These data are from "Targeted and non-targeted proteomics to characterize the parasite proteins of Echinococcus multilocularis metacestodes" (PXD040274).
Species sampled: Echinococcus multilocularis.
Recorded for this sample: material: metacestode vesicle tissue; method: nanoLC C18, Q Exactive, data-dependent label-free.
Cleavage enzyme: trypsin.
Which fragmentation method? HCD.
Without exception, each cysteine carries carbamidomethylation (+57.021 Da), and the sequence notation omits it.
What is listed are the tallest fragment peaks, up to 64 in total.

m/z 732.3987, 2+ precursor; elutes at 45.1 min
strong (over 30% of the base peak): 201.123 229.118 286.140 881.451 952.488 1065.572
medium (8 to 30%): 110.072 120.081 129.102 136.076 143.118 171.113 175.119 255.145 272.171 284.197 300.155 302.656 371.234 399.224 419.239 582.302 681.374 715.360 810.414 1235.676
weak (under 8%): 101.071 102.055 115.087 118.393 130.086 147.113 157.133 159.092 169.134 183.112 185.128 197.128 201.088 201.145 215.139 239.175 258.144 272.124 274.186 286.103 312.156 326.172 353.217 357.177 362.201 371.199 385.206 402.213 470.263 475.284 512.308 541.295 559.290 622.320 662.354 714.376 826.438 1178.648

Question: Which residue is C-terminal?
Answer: R, that is, arginine.

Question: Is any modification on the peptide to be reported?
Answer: None to report.

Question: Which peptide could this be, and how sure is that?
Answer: DIGILAAEVYFPR (secure, 99%)

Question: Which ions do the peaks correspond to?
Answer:
* 175.119 = y1
* 272.171 = y2
* 419.239 = y3
* 582.302 = y4
* 681.374 = y5
* 810.414 = y6
* 881.451 = y7
* 952.488 = y8
* 1065.572 = y9
* 1178.648 = y10
* 1235.676 = y11
* 229.118 = b2
* 286.140 = b3
* 399.224 = b4
* 512.308 = b5
* 255.145 = y2-17
* 402.213 = y3-17
* 201.123 = a2
* 258.144 = a3
* 143.118 = int(IG-28)
* 157.133 = int(LA-28)
* 171.113 = int(IG)
* 185.128 = int(LA)
* 201.088 = int(AE)
* 272.124 = int(AAE)
* 284.197 = int(IGI)
* 300.155 = int(AEV)
* 385.206 = int(LAAE)
* 102.055 = imm. E
* 120.081 = imm. F
* 136.076 = imm. Y

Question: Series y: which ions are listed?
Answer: y1, y2, y3, y4, y5, y6, y7, y8, y9, y10 and y11.